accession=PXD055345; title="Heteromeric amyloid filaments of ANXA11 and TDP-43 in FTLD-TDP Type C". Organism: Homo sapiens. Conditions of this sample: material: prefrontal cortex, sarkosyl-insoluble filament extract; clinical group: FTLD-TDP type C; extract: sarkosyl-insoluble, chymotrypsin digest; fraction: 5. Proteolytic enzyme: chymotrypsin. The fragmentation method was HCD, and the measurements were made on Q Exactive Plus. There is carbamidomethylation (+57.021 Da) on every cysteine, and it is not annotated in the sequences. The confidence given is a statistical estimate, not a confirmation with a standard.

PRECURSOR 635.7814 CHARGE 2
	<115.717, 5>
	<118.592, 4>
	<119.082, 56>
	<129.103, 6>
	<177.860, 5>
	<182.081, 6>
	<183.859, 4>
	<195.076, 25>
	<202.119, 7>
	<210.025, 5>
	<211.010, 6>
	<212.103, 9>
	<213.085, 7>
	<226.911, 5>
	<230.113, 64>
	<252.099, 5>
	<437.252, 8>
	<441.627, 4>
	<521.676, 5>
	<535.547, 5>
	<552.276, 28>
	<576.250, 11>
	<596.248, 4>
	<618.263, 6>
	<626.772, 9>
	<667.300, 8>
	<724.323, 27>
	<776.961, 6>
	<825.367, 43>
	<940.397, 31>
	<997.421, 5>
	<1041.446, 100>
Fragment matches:
- 182.081: y1 +Y
- 437.252: y3 +RV
- 552.276: y4 +D
- 667.300: y5 +D
- 724.323: y6 +G
- 825.367: y7 +T
- 940.397: y8 +D
- 1041.446: y9 +T
- 230.113: b2 +TQ
- 576.250: y10-H2O 2+
- 212.103: b2-H2O
- 213.085: b2-NH3
- 202.119: a2
- 626.772: prec-H2O 2+
Rank 1: TQTDTGDDRVY, 99%
Molecular formula: C51H79N15O23
Calculated mass: 1269.5473 Da
Precursor error: +0.7 ppm
Matched intensity: 69%
Bonds covered: 8 of 10
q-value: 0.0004
Species: Homo sapiens
Measured neutral mass: 1269.548 Da
Order not fixed by the main ion series: T1-Q2, R9-V10